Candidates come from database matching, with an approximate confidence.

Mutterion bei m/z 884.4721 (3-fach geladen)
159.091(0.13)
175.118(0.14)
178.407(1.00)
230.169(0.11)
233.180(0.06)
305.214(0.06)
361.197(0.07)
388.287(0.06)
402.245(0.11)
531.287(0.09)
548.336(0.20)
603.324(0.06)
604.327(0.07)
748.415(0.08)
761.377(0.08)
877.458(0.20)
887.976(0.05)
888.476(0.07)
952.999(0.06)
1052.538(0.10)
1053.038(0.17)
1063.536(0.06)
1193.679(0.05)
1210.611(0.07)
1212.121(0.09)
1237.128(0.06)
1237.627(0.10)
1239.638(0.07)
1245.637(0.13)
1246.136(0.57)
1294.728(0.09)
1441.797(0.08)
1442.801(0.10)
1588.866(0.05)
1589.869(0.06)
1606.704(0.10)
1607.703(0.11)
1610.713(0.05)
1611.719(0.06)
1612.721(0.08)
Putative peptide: K(+304.21)DAEEWFFTK(+304.21)TEELNR 95%
Monoisotopic mass: 2650.3888 Da | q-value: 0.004 | Protein match: Keratin, type I cytoskeletal 14 (KRT14, P02533) | Residues: 300-315 | Taxon: Homo sapiens | Residues the ladder does not order: K1-D2, A3-E4, T11-E12, L14-N15
Ions assigned: 159.091 (immonium W), 175.118 (y1), 305.214 (whole tag), 402.245 (y3), 531.287 (y4), 548.336 (b2), 748.415 (b4), 761.377 (y6), 877.458 (b5), 887.976 (y11(2+)), 888.476 (y11(2+)+i), 1052.538 (y14(2+)), 1053.038 (y14(2+)+i), 1063.536 (b6), 1193.679 (y7), 1210.611 (b7), 1294.728 (y8), 1441.797 (y9), 1442.801 (y9+i), 1588.866 (y10), 1589.869 (y10+i)

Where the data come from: The origin of the sample is Homo sapiens. Protease: trypsin. Fragmentation: HCD; instrument: Orbitrap Fusion Lumos.